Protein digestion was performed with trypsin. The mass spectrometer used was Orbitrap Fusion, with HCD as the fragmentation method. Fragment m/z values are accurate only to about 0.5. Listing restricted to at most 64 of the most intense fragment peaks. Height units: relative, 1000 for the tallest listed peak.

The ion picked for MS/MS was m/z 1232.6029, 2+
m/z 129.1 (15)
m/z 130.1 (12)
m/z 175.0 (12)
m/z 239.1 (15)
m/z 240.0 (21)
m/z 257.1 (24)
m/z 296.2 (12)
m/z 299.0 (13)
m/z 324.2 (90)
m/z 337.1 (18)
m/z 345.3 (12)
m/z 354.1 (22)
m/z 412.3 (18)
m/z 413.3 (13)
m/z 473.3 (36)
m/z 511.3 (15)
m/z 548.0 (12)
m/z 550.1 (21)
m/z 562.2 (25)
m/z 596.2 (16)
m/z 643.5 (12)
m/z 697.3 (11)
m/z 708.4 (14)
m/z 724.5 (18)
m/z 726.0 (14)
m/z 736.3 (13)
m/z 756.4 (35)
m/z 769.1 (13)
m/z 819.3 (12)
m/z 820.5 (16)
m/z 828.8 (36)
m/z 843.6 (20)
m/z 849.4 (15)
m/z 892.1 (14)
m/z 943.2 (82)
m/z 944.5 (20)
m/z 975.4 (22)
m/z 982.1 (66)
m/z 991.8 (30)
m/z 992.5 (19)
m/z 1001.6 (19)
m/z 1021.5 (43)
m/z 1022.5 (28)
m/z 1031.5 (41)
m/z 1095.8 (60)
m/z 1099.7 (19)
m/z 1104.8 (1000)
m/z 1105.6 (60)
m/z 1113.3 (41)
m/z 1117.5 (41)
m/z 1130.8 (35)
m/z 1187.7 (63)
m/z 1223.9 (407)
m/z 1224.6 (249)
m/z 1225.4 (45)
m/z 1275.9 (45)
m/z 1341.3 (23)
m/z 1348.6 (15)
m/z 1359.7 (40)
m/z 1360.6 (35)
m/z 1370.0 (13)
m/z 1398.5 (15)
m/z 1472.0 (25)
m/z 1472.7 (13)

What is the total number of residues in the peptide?
It has 23 residues.

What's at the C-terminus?
Lysine, i.e. K.

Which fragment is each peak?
{"y21(2+)": 1104.8, "prec-H2O(2+)": 1223.9, "prec-NH3(2+)": 1224.6, "y18(2+)": 943.2, "y12": 1187.7, "y21-H2O(2+)": 1095.8, "y14": 1359.7, "y4": 473.3, "y7": 756.4, "y11": 1130.8, "y14 13C": 1360.6, "b5-H2O": 562.2, "b2": 257.1, "b8-NH3": 975.4, "b3": 354.1, "b2-NH3": 240.0}

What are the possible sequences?
QQPPEPEWIGDGEGTSPADKVVK (prob. 99%)

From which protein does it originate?
ATP-binding cassette sub-family F member 1 (Abcf1, Q6P542), residues 7 to 29.